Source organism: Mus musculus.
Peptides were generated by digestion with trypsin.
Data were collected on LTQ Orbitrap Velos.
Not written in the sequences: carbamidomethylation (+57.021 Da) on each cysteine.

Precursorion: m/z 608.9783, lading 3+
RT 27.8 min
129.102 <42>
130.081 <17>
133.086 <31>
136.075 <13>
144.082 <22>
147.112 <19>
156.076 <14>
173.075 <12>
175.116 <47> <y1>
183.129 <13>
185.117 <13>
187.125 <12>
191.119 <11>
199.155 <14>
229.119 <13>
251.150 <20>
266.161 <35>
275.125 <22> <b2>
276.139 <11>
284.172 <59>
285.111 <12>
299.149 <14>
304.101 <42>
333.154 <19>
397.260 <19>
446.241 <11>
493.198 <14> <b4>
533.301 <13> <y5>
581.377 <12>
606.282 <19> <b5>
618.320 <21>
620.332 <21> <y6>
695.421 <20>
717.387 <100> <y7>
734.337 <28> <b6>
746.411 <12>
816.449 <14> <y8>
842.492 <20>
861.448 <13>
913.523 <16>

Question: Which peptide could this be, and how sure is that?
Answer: HHSMLQFQVPSSSLAR (0.99)

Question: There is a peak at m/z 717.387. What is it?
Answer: The ion at m/z 717.387 is y7, corresponding to the last 7 residues (PSSSLAR), charge 1+.

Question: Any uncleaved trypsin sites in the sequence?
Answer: No missed sites.

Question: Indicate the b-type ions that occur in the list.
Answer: b2, b4, b5 and b6.

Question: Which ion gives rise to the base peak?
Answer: Ion: y7. m/z: 717.387. Corresponds to the last 7 residues (PSSSLAR), charge 1+.